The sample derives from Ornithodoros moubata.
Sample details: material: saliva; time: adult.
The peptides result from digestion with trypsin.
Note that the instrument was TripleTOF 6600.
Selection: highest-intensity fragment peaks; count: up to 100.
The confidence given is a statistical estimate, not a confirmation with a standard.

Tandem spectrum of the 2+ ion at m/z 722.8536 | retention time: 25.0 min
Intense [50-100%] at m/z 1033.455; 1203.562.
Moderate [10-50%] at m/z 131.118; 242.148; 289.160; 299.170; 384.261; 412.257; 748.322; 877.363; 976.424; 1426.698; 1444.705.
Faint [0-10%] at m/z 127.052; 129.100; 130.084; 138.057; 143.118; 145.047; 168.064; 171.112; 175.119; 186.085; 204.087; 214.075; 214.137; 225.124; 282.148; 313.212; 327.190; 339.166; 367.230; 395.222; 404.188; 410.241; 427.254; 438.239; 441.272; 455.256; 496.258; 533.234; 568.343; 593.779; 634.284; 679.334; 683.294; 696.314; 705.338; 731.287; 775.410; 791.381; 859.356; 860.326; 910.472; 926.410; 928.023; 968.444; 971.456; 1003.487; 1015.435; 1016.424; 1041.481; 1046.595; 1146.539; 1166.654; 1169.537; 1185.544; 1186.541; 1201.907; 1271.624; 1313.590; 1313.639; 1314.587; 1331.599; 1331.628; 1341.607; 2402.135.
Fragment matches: 143.118 is internal GI-CO, 171.112 is internal GI, 175.119 is y_1, 186.085 is internal QG, 225.124 is b_2-NH3, 242.148 is b_2, 282.148 is b_3-NH3, 289.160 is y_2, 299.170 is b_3, 384.261 is a_4, 395.222 is b_4-NH3, 404.188 is y_3, 412.257 is b_4, 533.234 is y_4, 568.343 is b_6, 593.779 is y_11-NH3^2, 634.284 is y_5, 731.287 is y_6-NH3, 748.322 is y_6, 859.356 is y_7-H2O, 860.326 is y_7-NH3, 877.363 is y_7, 976.424 is y_8, 1015.435 is y_9-H2O, 1016.424 is y_9-NH3, 1033.455 is y_9, 1146.539 is y_10, 1185.544 is y_11-H2O, 1186.541 is y_11-NH3, 1203.562 is y_11, 1313.590 is y_12-H2O, 1314.587 is y_12-NH3, 1331.628 is y_12, 1444.705 is precursor
Sequence: LQGIGVENTEDNR
Certainty: 99%
Modifications: none; Molecular formula: C58H97N19O24; Calculated monoisotopic mass: 1443.6954 Da; Backbone bonds with an ion: 12 of 12; Species: Ornithodoros moubata; Measured neutral mass: 1443.693 Da; Residues whose order the peaks leave open: none